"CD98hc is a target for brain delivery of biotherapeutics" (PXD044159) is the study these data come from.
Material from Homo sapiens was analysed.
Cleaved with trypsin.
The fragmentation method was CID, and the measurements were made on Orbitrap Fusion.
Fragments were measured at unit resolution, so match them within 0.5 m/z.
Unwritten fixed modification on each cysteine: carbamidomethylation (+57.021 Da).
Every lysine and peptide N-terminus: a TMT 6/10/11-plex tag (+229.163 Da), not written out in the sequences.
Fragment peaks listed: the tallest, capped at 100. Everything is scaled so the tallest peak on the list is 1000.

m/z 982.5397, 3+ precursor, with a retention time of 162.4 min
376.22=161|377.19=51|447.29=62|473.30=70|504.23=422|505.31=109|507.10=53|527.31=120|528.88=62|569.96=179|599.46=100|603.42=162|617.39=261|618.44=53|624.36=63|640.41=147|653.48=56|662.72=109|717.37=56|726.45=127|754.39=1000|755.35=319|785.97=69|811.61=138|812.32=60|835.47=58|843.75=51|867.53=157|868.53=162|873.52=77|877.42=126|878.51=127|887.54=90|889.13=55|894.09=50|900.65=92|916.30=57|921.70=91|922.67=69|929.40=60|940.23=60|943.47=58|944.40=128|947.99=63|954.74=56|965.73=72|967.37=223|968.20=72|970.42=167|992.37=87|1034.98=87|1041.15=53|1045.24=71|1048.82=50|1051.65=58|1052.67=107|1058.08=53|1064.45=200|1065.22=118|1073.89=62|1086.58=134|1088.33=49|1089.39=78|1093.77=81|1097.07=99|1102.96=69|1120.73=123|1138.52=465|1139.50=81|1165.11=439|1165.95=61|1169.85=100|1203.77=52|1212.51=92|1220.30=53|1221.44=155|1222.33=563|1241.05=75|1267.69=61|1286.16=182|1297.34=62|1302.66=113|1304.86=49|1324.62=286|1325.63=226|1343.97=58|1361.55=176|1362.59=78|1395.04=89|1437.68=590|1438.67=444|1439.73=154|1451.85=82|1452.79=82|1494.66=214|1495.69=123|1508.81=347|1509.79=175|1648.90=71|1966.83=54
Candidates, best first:
#1 YVQQENFWIGPSSEALIHLGAK, 0.99
Monoisotopic mass: 2944.5853 Da
Precursor error: +4.1 ppm
Explained intensity: 56%
Backbone bonds with an ion: 13 of 21
From protein: Inactive rhomboid protein 1 (RHBDF1, Q96CC6)
Protein's organism: Homo sapiens
Measured neutral mass: 2944.597 Da
Residues whose order the peaks leave open: Y1-E5, N6-F7, P11-S12, S13-E14, A15-L16
Fragment ions: 754.39 [y5]; 1437.68 [b9]; 1138.52 [b7]; 1438.67 [b9 isotope]; 1165.11 [b18++]; 504.23 [y3]; 1508.81 [y13]; 755.35 [y5 isotope]; 1324.62 [b8]; 617.39 [y4]; 1325.63 [b8 isotope]; 1494.66 [b10]; 1286.16 [b21++]; 569.96 [b7++]; 1509.79 [y13 isotope]; 603.42 [y15+++ or b3-NH3]; 376.22 [y1]; 867.53 [y6]; 1221.44 [b19++]; 811.61 [y14++]; 726.45 [y12++]; 877.42 [b5]; 1495.69 [b10 isotope]; 505.31 [y3 isotope]; 1212.51 [b19-H2O++]; 1034.98 [y17++]; 1452.79 [y12 isotope]; 1451.85 [y12]; 1139.50 [b7 isotope]; 1241.05 [b20-H2O++]; 947.99 [b14++]; 447.29 [y2]; 1267.69 [y10]; 1051.65 [y8]; 717.37 [y12-H2O++]; 618.44 [y4 isotope]; 377.19 [y1 isotope]